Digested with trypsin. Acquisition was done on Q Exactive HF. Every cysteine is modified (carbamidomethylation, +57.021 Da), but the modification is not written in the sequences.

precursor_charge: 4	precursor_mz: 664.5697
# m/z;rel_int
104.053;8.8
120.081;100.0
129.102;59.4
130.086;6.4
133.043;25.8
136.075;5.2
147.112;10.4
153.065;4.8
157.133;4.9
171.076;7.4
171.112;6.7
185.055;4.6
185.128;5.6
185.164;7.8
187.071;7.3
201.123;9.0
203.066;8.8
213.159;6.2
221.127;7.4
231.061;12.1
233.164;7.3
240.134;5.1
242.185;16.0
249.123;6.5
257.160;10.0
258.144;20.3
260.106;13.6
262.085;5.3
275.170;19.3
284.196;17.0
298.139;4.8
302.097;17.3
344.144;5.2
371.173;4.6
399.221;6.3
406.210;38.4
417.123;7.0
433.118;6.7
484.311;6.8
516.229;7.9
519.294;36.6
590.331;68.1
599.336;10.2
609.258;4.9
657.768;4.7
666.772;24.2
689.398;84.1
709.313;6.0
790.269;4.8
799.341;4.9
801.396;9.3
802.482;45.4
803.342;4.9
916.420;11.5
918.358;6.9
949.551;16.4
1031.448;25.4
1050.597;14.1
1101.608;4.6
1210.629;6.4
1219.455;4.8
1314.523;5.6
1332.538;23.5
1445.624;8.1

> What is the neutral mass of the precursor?
That works out to 2654.250 Da: (m/z − 1.00728) × 4.

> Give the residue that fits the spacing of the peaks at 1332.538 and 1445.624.
The distance between the peaks is 113.086, which fits the residue mass of leucine or isoleucine (L/I), 113.084.

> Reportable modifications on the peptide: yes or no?
None.

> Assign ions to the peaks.
147.112,y1 +K
275.170,y2 +Q
406.210,y3 +M
519.294,y4 +L
590.331,y5 +A
689.398,y6 +V
802.482,y7 +I
949.551,y8 +F
1050.597,y9 +T
1210.629,y10 +C
242.185,b2 +IK
484.311,b4 +LE
599.336,b5 +D
801.396,b7 +SD
916.420,b8 +D
1031.448,b9 +D
516.229,b9^2+
609.258,b11^2+ +AD
1332.538,b12 +D
666.772,b12^2+
1445.624,b13 +L
129.102,y1-H2O
130.086,y1-NH3
257.160,y2-H2O
258.144,y2-NH3
1314.523,b12-H2O
657.768,b12-H2O^2+
157.133,int AL-CO
171.112,int VA
185.055,int DS-H2O
185.128,int AL
185.164,int IV-CO
187.071,int DA
203.066,int DS
213.159,int IV
221.127,int TF-CO
231.061,int DD
249.123,int TF
260.106,int MQ
262.085,int CT
284.196,int IVA
302.097,int DDA
344.144,int DDL
417.123,int DDDA
433.118,int DSDD
104.053,imm M
120.081,imm F
133.043,imm C(cam)

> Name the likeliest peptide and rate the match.
IKLEDSDDDADDLCTFIVALMQK
Posterior probability: 99%

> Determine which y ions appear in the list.
y1, y2, y3, y4, y5, y6, y7, y8, y9 and y10.

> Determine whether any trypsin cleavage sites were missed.
The enzyme failed to cut after K2, giving a count of 1.

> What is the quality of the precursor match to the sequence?
Expected m/z 664.5687; deviation +1.6 ppm.